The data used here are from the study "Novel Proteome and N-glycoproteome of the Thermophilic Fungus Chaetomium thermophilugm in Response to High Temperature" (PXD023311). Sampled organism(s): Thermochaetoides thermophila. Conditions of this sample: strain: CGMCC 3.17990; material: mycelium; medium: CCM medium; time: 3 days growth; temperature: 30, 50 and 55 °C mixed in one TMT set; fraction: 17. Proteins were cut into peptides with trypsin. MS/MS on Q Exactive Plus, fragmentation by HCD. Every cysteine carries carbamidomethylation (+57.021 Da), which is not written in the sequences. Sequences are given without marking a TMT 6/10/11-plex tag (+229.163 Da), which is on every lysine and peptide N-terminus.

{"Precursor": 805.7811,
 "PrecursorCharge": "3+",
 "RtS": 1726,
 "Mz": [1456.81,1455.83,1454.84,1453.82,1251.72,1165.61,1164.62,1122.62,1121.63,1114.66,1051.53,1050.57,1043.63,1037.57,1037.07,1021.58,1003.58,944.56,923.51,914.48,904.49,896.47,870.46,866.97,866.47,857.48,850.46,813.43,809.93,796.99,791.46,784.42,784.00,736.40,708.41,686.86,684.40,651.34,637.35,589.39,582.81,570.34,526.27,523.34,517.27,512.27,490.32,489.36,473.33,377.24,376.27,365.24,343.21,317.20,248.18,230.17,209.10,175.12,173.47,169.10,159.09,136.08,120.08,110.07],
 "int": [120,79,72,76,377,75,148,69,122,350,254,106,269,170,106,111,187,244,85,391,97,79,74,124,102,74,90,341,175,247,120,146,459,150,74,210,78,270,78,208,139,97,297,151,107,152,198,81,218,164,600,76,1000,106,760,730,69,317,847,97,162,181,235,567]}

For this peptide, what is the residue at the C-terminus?
Arginine, i.e. R.

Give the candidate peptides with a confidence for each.
SPGVQDTHIHAVFLLLDPAR
Probability correct: 0.99
Other contenders: n/a

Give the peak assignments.
y1+: 175.12
y3+: 343.21
y6+: 684.40
y8+: 944.56
y9+: 1043.63
y10+: 1114.66
y11+: 1251.72
b1+: 317.20
b4+: 570.34
b6+: 813.43
b7+: 914.48
b8+: 1051.53
b8++: 526.27
b9+: 1164.62
b9++: 582.81
b10++: 651.34
b11++: 686.86
b12++: 736.40
b13++: 809.93
b14++: 866.47
b17++: 1037.07
y15-H2O++: 850.46
b7-H2O+: 896.47
b8-H2O++: 517.27
PA internal: 169.10
HA internal: 209.10
Imm-H: 110.07
Imm-F: 120.08
whole tag: 230.17
b14++ isotope: 866.97
b17++ isotope: 1037.57

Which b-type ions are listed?
b1, b4, b6, b7, b8, b9, b10, b11, b12, b13, b14 and b17.

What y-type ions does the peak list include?
y1, y3, y6, y8, y9, y10 and y11.